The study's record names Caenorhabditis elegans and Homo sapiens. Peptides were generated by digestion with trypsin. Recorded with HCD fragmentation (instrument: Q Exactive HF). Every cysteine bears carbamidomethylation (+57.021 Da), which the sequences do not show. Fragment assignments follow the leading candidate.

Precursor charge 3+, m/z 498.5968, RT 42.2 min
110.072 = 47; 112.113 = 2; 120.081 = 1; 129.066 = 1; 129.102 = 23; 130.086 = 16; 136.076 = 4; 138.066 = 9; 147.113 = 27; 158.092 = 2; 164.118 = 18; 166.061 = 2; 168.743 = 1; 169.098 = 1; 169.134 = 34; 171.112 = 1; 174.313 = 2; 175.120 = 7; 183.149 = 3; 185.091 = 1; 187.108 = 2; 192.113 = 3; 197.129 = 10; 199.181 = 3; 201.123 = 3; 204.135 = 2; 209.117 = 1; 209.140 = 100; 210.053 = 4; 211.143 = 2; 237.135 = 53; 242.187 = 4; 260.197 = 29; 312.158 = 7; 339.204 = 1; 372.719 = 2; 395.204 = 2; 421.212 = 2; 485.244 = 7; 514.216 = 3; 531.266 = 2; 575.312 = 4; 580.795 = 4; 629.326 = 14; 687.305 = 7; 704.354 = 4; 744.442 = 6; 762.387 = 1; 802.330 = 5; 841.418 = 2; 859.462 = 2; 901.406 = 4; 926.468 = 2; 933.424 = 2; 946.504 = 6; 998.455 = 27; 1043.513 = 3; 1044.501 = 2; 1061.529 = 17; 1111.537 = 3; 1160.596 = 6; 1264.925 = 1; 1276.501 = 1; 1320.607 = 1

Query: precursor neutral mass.
1492.769 Da, calculated as (m/z − 1.00728) × 3.

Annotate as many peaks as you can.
[(110.072, "immonium H"), (129.102, "y1-H2O"), (130.086, "y1-NH3"), (147.113, "y1"), (169.134, "internal-VP-CO"), (197.129, "internal-VP"), (209.140, "a2"), (237.135, "b2"), (242.187, "y2-H2O"), (260.197, "y2"), (312.158, "internal-PVD"), (372.719, "y6^2"), (485.244, "internal-DNRV"), (514.216, "internal-PVDSD"), (531.266, "y9^2"), (580.795, "y10^2"), (629.326, "y11^2"), (744.442, "y6"), (859.462, "y7"), (946.504, "y8"), (1043.513, "y9-H2O"), (1044.501, "y9-NH3"), (1061.529, "y9"), (1160.596, "y10")]

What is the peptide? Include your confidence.
HVPVDSDNRVDLK
Certainty: 0.99

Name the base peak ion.
Ion a2 is the peak at m/z 209.140: the first 2 residues (HV), charge 1+, minus CO.